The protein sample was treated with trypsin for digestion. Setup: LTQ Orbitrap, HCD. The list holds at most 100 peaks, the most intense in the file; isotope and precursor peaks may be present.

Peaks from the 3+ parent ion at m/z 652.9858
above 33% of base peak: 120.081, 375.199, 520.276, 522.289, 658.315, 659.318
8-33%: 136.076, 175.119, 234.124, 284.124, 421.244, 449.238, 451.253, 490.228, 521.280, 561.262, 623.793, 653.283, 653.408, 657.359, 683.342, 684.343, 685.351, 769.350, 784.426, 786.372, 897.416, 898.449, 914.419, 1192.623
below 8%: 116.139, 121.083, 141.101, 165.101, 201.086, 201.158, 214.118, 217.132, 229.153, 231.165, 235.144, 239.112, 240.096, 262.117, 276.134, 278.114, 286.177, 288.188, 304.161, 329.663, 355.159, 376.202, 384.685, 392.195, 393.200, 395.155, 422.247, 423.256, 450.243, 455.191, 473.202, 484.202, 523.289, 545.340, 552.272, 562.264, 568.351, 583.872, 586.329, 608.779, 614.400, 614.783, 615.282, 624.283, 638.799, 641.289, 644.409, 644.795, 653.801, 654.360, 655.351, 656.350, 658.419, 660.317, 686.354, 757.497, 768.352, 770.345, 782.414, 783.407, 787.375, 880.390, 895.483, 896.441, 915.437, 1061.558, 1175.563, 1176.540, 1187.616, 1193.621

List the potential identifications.
[+28.0313]-SLGYAYVNFQQPADAER - 0.90

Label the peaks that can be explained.
  120.081 immonium F
  121.083 immonium F 13C
  136.076 immonium Y
  175.119 y1
  201.086 int. AE
  201.158 a2
  214.118 int. VN
  229.153 b2
  234.124 int. NF-CO
  262.117 int. NF
  276.134 int. FQ
  284.124 int. PAD
  286.177 b3
  304.161 y2
  329.663 y6++
  355.159 int. PADA
  375.199 y3
  376.202 y3 13C
  384.685 y7-H2O++
  421.244 a4
  422.247 a4 13C
  449.238 b4
  450.243 b4 13C
  455.191 int. GYAY
  473.202 y4-NH3
  484.202 int. PADAE
  490.228 y4
  520.276 b5
  521.280 b5 13C
  561.262 y5
  562.264 y5 13C
  641.289 y6-NH3
  658.315 y6
  659.318 y6 13C
  660.317 y6 13C2
  683.342 b6
  684.343 b6 13C
  768.352 y7-H2O
  769.350 y7-NH3
  782.414 b7
  786.372 y7
  787.375 y7 13C
  896.441 b8
  897.416 y8-NH3
  914.419 y8
  1175.563 y10

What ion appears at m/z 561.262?
The signal at m/z 561.262 is annotated y5: the last 5 residues (ADAER), charge 1+.

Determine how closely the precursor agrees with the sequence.
The error is -1.1 ppm relative to the theoretical m/z of 652.9865.